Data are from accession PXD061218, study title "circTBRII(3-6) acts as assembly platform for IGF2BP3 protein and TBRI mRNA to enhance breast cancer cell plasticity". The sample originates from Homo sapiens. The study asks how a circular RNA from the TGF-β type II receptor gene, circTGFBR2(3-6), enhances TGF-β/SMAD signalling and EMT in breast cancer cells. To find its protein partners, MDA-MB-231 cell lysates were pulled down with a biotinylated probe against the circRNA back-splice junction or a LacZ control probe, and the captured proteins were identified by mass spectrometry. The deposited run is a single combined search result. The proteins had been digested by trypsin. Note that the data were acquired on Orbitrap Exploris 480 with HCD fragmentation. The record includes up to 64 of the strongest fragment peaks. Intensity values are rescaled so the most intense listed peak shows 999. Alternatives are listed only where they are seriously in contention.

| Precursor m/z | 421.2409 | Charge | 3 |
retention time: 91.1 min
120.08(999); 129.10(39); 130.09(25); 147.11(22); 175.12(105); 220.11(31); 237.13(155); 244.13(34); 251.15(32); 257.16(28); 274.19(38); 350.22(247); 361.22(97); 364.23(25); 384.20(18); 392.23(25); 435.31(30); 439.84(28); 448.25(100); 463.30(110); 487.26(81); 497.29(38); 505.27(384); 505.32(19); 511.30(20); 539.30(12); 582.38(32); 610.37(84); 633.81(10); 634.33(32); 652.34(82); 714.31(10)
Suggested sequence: VHLIFFGSSVR
Conf.: secure
Formula: C60H92N16O14
Calculated mass: 1260.6979 Da
Intensity explained: 91%
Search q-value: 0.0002
From protein: CST complex subunit CTC1 (CTC1, Q2NKJ3)
Organism: Homo sapiens
Neutral mass: 1260.701 Da
Stretches of unproven order: V1-H2
Fragment ions: 120.08 = imm. F, 175.12 = y1, 237.13 = b2, 244.13 = y5-H2O++, 251.15 = int. HL, 257.16 = y2-NH3, 274.19 = y2, 350.22 = b3, 361.22 = y3, 364.23 = int. HLI, 435.31 = a4, 448.25 = y4, 463.30 = b4, 487.26 = y5-H2O, 505.27 = y5, 511.30 = int. HLIF, 582.38 = a5, 610.37 = b5, 634.33 = y6-H2O, 652.34 = y6